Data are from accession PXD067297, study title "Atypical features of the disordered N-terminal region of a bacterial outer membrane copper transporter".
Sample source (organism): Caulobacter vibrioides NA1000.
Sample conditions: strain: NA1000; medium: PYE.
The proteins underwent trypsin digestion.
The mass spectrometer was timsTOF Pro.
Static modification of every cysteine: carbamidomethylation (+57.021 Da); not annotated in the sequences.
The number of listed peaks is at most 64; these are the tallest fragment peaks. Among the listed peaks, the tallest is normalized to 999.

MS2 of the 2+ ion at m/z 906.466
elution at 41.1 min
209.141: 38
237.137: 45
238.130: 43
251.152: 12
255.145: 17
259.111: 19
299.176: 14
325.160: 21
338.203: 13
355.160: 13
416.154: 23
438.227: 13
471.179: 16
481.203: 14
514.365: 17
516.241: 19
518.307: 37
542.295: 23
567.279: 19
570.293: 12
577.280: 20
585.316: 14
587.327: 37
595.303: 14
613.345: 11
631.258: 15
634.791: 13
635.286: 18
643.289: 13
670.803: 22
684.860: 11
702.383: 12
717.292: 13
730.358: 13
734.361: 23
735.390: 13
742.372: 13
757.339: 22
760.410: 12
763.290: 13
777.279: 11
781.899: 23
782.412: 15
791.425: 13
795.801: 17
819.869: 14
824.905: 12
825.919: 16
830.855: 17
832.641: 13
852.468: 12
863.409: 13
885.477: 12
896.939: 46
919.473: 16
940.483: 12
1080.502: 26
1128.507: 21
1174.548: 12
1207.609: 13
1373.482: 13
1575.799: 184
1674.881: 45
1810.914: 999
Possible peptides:
- HVPALSPEEYLSNISR	90%
Modified residues: none | Theoretical neutral mass: 1810.9214 Da | Explained intensity: 19% | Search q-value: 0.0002 | Protein: Aminotransferase (CCNA_01446, A0A0H3C7C8) | Residues whose order the peaks leave open: P3-L5, Y10-R16
Identified fragments:
1575.799 → y14
1674.881 → y15
237.137 → b2
209.141 → a2
587.327 → b6-H2O
518.307 → b5
595.303 → y10-H2O++
1207.609 → y10
852.468 → y7
702.383 → b7